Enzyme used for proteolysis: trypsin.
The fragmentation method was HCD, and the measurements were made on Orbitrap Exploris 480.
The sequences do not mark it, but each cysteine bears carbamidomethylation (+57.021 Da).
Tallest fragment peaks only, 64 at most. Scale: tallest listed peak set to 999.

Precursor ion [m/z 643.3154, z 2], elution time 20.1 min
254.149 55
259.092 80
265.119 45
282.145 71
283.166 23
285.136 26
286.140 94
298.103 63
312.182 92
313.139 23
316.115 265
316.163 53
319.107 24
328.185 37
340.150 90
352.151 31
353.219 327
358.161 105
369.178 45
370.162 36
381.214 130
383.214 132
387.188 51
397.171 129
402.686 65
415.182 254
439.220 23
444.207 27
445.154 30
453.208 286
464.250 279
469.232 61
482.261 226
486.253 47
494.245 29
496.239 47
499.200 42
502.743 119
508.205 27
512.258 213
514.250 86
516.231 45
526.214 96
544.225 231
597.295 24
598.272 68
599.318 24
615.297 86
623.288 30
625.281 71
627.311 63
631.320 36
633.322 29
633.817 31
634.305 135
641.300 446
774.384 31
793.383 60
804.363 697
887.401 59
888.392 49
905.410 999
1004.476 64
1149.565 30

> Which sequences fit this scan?
#1 (pyro)-QGLVTYEEAHR (highly likely, 90%)

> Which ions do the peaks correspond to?
312.18 y2, 383.21 y3, 512.26 y4, 641.30 y5, 804.36 y6, 402.69 y6++, 905.41 y7, 453.21 y7++, 1004.48 y8, 502.74 y8++, 282.15 b3, 381.21 b4, 482.26 b5, 494.25 y4-H2O, 623.29 y5-H2O, 887.40 y7-H2O, 888.39 y7-NH3, 444.21 y7-H2O++, 265.12 b3-NH3, 464.25 b5-H2O, 627.31 b6-H2O, 254.15 a3, 353.22 a4, 634.31 prec-H2O++, 259.09 internal EE

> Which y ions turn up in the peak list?
y2, y3, y4, y5, y6, y7 and y8.

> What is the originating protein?
Twitching mobility protein (pilT, Q1DAU3), residues 353 to 363.